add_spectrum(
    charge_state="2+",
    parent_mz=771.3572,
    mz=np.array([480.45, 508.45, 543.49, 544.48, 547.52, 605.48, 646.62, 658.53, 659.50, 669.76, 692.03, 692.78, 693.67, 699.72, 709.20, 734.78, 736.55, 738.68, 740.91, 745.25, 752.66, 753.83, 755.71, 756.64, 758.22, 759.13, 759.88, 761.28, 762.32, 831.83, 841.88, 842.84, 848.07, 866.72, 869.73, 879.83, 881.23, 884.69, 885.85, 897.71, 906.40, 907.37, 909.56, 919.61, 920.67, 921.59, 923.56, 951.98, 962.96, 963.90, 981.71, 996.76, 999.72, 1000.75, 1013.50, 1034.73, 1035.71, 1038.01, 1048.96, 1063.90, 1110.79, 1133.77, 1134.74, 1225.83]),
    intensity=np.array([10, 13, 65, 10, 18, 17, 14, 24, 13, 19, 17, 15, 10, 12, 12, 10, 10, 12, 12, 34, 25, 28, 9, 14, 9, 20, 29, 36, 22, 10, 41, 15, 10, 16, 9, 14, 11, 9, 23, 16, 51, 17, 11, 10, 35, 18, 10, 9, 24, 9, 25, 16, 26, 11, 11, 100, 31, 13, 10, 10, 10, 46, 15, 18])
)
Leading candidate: GFGFVNFDDPEAAR
Estimated confidence: 0.99
Modified residues: none
Formula: C70H96N18O22
Calculated monoisotopic mass: 1540.6947 Da
Precursor mass error: +3.4 ppm
Backbone bonds with an ion: 7 of 13
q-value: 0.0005
Observed mass: 1540.700 Da
Order not fixed by the main ion series: G1-F2, G3-F4, F7-D8, P10-E11, A12-R14
Fragment assignments: 543.49 y5 | 658.53 y6 | 920.67 y8 | 1034.73 y9 | 1133.77 y10 | 669.76 y12^2+ | 508.45 b5 | 884.69 b8 | 999.72 b9 | 1225.83 b11 | 605.48 b6-17 | 981.71 b9-18 | 480.45 a5 | 544.48 y5 isotope | 659.50 y6 isotope | 921.59 y8 isotope | 1000.75 b9 isotope | 1035.71 y9 isotope | 1134.74 y10 isotope

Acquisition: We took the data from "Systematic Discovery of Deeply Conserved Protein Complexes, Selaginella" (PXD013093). In terms of species, the sample is from Selaginella moellendorffii. Sample details: run type: fraction series; material: green tissue; extract: native protein extract, size exclusion chromatography; fraction: SEC fraction 23. Enzymatic digestion was performed using trypsin. These spectra were measured on Orbitrap Fusion Lumos. Low-resolution MS/MS; allow 0.5 m/z on fragment masses.